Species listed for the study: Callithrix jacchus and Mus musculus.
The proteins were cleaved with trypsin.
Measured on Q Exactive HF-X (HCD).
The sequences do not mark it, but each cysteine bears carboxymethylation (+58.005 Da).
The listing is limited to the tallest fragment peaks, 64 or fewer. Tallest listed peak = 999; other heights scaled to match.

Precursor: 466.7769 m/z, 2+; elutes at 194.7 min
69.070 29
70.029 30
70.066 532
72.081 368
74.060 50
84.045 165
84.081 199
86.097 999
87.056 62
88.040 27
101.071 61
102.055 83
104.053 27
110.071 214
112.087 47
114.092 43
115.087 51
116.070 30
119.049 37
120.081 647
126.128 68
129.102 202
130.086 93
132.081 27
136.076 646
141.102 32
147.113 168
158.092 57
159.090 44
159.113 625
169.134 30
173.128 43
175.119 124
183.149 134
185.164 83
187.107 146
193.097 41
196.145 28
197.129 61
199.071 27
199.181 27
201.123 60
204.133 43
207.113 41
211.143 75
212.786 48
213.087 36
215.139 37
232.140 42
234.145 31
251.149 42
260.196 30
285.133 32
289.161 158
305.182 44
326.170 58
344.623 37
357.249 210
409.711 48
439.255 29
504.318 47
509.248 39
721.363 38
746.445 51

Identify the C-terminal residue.
That is lysine (K).

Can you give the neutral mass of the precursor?
931.539 Da. Working: subtract the proton mass 1.00728 from the m/z, then multiply by 2.

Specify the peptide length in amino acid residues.
Residue count: 8.

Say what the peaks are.
147.113 -> y1 +K | 260.196 -> y2 +L | 357.249 -> y3 +P | 504.318 -> y4 +F | 746.445 -> y6 +EI | 187.107 -> b2 +SV | 129.102 -> y1-H2O | 130.086 -> y1-NH3 | 159.113 -> a2 | 183.149 -> internal-PL-CO | 211.143 -> internal-PL | 70.066 -> immonium P | 72.081 -> immonium V | 84.045 -> immonium E-H2O | 84.081 -> immonium K-NH3 | 86.097 -> immonium L/I | 102.055 -> immonium E | 120.081 -> immonium F

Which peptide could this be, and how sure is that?
SVEIFPLK
Certainty: 0.99
Not ruled out: none found